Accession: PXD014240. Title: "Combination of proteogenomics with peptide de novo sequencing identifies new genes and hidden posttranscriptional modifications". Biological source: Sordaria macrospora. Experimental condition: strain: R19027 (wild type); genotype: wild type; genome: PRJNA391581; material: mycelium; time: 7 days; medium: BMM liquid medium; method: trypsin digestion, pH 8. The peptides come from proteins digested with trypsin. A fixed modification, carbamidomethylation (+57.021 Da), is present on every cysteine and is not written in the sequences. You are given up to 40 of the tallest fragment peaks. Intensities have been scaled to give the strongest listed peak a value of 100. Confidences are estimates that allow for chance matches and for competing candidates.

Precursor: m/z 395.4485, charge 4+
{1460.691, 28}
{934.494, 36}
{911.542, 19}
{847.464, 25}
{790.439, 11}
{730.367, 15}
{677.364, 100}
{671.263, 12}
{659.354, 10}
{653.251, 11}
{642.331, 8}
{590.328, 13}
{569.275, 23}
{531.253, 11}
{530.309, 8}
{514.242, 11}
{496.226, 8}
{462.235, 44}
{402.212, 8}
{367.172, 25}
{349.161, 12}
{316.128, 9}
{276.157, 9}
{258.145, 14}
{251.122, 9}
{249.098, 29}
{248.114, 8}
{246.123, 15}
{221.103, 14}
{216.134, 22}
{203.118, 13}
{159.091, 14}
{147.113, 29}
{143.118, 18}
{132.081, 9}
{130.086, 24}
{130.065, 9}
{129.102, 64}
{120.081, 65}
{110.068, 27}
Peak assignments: y5 677.364, immonium F 120.081, y1-H2O 129.102, y3 462.235, y8 934.494, y1 147.113, y12-NH3 1460.691, b3 367.172, y7 847.464, y1-NH3 130.086, int(SK) 216.134, y12-H2O++ 730.367, immonium W 159.091, y2-H2O 258.145, y4 590.328, b3-H2O 349.161, b4 514.242, int(SKWE) 531.253, y6 790.439, y5-H2O 659.354, y2 276.157, int(WE) 316.128, int(SKW) 402.212, b4-H2O 496.226
Sequence: TQHFMSGISKWEK
P(correct): 99%
Calculated monoisotopic mass: 1577.7660 Da
Explained intensity: 72%
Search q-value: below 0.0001
Precursor neutral mass: 1577.765 Da